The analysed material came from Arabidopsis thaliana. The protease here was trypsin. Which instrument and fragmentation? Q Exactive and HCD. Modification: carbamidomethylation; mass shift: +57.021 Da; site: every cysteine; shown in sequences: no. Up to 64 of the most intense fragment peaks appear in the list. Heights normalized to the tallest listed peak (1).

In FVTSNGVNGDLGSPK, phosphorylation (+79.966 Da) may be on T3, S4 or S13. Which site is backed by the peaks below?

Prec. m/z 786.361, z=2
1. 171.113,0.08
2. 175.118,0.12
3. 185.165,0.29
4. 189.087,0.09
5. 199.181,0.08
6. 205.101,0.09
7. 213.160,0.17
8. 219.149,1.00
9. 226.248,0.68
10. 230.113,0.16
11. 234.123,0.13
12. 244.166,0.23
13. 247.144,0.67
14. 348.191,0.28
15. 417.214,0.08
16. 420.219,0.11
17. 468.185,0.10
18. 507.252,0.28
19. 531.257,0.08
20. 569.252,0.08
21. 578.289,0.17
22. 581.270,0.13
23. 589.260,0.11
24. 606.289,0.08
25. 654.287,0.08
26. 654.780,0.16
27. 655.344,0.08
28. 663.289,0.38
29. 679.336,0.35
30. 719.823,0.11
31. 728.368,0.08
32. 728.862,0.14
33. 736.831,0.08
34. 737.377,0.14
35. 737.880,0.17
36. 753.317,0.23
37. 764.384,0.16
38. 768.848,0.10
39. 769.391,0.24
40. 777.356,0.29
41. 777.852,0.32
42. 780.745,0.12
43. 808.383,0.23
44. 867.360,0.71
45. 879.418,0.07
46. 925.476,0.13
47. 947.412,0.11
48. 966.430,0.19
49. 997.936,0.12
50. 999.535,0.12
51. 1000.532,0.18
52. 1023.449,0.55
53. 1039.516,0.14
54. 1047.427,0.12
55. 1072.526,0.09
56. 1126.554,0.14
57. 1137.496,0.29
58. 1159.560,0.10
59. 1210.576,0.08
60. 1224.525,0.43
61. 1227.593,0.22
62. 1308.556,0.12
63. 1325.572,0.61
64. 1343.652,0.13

Site: S13. Peptide: FVTSNGVNGDLGS[Phospho]PK. Modification at S13 explains y8 at 867.360, y10 at 1023.449 and y11 at 1137.496; modification at S4 does not. The site that agrees with y8 at 867.360, y10 at 1023.449 and y12 at 1224.525 is S13 and not T3.

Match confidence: 99%
Ions assigned:
171.113	internal LG
189.087	internal TS
219.149	a2
244.166	y2
247.144	b2
348.191	b3
417.214	b4-H2O
468.185	y4
531.257	b5-H2O
569.252	y11++
578.289	a6
581.270	y5
589.260	b6-NH3
606.289	b6
654.287	y13-H2O++
654.780	y13-NH3++
655.344	y7-H3PO4
663.289	y13++
737.377	p-H3PO4++
737.880	p-H3PO4++ 13C
753.317	y7
777.356	p-H2O++
777.852	p-NH3++
867.360	y8
925.476	y10-H3PO4
966.430	y9
1023.449	y10
1039.516	y11-H3PO4
1126.554	y12-H3PO4
1137.496	y11
1224.525	y12
1227.593	y13-H3PO4
1308.556	y13-NH3
1325.572	y13